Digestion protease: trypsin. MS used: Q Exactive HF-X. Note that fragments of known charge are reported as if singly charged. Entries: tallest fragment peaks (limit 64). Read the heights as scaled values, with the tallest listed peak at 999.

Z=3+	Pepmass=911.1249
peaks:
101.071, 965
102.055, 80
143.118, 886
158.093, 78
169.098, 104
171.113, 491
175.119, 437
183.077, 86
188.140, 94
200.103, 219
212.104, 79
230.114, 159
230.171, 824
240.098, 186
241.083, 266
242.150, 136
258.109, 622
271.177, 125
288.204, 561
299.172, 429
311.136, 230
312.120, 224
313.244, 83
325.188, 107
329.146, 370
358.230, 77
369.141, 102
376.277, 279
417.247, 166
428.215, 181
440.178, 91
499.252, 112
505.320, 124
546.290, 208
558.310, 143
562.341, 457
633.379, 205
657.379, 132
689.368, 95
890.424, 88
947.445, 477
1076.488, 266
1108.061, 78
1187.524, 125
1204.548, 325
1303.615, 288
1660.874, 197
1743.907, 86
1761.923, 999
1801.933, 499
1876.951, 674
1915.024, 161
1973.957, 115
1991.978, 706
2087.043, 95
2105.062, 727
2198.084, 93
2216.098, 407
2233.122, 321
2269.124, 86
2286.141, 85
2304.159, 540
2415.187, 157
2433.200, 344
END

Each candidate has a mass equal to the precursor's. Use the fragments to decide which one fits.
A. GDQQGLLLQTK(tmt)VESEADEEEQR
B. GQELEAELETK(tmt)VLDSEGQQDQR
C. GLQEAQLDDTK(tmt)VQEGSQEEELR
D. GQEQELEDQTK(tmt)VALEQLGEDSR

GLQEAQLDDTK(tmt)VQEGSQEEELR, candidate C. The counts of b and y ions that match are 1 for A, 3 for B, 21 for C and 1 for D.

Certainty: 99%
Fragment matches:
y1	175.119
y2	288.204
y3	417.247
y4	546.290
y7	890.424
y8	947.445
y9	1076.488
y10	1204.548
y11	1303.615
y12	1660.874
y13	1761.923
y14	1876.951
y15	1991.978
y16	2105.062
y17	2233.122
y18	2304.159
y19	2433.200
b2	171.113
b3	299.172
b4	428.215
b5	499.252
y1-NH3	158.093
y10-NH3	1187.524
y13-H2O	1743.907
y15-H2O	1973.957
y16-H2O	2087.043
y17-NH3	2216.098
y17-H2O++	1108.061
y18-H2O	2286.141
y19-H2O	2415.187
a2	143.118
a3	271.177
internal-AQ	200.103
internal-QE-CO	230.114
internal-QE-H2O	240.098
internal-LQ	242.150
internal-QE	258.109
internal-QEA-H2O	311.136
internal-QEA	329.146
internal-DDTK(tmt)	689.368
immonium Q	101.071
immonium E	102.055
tag ion	230.171